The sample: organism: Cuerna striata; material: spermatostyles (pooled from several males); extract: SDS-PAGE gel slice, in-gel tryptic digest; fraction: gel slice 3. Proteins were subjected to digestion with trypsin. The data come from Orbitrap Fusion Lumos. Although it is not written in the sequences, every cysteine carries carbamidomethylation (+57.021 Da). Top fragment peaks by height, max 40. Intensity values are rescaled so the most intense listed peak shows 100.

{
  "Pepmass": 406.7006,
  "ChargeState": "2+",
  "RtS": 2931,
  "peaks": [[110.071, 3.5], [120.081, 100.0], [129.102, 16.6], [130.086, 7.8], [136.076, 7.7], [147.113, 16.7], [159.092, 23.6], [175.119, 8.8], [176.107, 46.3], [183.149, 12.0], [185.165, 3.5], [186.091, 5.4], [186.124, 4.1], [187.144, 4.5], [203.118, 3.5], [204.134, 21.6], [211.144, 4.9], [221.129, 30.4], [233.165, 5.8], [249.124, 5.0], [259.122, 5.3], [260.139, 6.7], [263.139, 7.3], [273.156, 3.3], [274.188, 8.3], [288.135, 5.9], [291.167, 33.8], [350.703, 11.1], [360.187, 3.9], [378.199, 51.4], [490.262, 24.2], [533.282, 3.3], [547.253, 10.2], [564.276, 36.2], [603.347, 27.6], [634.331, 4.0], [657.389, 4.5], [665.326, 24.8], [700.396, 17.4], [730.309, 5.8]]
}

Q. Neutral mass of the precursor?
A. The m/z less the proton mass (1.00728), all multiplied by 2, is 811.387 Da.

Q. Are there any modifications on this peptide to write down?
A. No modifications to list.

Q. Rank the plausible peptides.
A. FTWSSGK (99%)

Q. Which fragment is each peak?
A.
m/z 120.081: imm F
m/z 129.102: y1-H2O
m/z 130.086: y1-NH3
m/z 147.113: y1
m/z 159.092: imm W
m/z 186.124: y2-H2O
m/z 204.134: y2
m/z 221.129: a2
m/z 249.124: b2
m/z 260.139: internal TW-CO
m/z 273.156: y3-H2O
m/z 288.135: internal TW
m/z 291.167: y3
m/z 360.187: y4-H2O
m/z 378.199: y4
m/z 547.253: y5-NH3
m/z 564.276: y5
m/z 665.326: y6

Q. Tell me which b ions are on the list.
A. b2.

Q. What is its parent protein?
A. Calreticulin (g.21893, A0A1B6H4I9, Cuerna arida), residues 97 to 103.

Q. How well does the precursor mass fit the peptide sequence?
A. +0.2 ppm, based on a calculated m/z of 406.7005.

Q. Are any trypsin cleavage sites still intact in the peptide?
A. No site was missed.